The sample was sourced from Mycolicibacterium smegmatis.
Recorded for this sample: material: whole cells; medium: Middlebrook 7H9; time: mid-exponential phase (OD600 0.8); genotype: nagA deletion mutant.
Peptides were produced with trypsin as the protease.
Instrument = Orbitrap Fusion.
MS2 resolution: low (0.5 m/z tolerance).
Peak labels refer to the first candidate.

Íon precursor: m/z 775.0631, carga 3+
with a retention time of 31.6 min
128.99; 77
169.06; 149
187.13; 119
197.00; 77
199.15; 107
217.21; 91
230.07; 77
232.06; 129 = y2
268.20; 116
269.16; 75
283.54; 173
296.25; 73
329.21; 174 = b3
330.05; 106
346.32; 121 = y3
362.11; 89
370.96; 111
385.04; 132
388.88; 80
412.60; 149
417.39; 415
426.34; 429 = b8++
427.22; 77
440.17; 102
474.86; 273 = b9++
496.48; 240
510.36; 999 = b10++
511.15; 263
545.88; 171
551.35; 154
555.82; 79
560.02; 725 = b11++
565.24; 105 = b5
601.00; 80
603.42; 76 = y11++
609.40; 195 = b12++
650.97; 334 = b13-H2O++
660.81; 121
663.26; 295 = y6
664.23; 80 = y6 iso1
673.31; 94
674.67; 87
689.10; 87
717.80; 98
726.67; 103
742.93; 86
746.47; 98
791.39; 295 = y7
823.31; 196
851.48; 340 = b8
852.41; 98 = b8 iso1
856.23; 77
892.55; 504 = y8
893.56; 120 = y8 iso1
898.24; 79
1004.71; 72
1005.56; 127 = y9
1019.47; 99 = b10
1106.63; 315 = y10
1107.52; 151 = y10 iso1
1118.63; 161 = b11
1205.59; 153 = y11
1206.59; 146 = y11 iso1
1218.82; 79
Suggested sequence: RGDVHASQPAVVTITQSTENGR - 0.99
Modified residues: none | Matched intensity: 58% | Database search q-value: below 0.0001 | Neutral mass: 2322.167 Da | Order not shown by the fragments: R1-D3, V4-H5, A6-Q8, S17-E19, G21-R22